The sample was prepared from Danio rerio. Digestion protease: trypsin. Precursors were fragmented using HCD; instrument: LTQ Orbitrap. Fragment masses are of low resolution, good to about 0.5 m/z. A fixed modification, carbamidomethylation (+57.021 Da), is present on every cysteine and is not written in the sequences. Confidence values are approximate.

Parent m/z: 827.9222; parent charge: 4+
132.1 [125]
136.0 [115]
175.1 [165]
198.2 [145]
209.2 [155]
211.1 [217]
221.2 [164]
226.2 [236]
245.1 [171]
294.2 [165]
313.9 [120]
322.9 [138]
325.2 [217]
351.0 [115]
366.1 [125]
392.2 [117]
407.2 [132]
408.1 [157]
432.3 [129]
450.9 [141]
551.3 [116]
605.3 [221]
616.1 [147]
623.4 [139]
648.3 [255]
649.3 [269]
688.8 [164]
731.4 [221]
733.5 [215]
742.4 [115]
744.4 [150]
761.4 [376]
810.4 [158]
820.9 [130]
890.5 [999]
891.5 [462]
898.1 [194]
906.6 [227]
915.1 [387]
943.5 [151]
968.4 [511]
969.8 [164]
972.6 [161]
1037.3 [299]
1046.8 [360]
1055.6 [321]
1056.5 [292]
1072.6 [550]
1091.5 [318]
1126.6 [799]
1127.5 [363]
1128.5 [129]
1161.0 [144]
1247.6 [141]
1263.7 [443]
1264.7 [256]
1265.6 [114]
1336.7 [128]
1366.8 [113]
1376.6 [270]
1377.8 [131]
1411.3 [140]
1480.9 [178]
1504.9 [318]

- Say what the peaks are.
  y1+ 175.1
b2-NH3+ 211.1
y3+ 407.2
y5+ 605.3
b5+ 648.3
y12++ 688.8
y6+ 742.4
b6-NH3+ 744.4
b6+ 761.4
b7+ 890.5
b7+ iso1 891.5
y16++ 915.1
y8+ 968.4
y9+ 1055.6
b9-H2O+ 1072.6
y10+ 1126.6
y10+ iso1 1127.5
y20++ 1161.0
y11+ 1263.7
y11+ iso1 1264.7
b11+ 1366.8
y12+ 1376.6
y12+ iso1 1377.8
b12+ 1480.9
y13+ 1504.9

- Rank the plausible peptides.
  ARFSWIEVTFENPQVQIHASPEHVVMTR (99%)